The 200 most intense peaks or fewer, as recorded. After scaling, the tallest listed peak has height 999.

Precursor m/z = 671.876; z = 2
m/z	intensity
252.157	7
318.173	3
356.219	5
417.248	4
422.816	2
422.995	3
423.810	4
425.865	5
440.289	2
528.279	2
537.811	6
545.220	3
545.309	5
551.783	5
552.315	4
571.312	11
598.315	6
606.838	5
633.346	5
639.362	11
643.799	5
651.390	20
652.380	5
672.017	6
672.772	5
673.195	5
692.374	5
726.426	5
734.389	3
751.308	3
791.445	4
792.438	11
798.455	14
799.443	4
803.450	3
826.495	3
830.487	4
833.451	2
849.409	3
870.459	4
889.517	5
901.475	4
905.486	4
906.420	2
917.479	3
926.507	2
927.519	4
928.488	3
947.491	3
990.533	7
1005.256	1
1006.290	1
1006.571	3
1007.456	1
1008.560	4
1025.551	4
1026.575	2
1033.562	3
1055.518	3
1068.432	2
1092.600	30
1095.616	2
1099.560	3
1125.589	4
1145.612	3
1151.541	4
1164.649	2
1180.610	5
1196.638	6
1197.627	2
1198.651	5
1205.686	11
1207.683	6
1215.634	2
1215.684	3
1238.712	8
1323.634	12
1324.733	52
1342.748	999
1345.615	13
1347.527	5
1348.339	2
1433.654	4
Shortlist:
- HLSK[hydroxyisobutyryl]VFQVGNK (0.40)
- another sequence or form (0.60)
Measured neutral mass: 1341.737 Da
Annotation: y3 at 318.173, y4 at 417.248, y5 at 545.309, y6 at 692.374, y7 at 791.445, y9 at 1092.600, y10 at 1205.686, b4 at 552.315, b5 at 651.390, b6 at 798.455, b7 at 926.507, b10 at 1196.638, y5-17 at 528.279, y9-18^2 at 537.811, b8-17 at 1008.560, p at 1342.748

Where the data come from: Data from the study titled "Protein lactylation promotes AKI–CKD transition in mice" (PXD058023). The sample originates from Mus musculus. Recorded for this sample: material: kidney. The proteins underwent trypsin digestion. Spectrometer: timsTOF Pro. Fragments with a clear isotope pattern were recalculated as singly charged ions.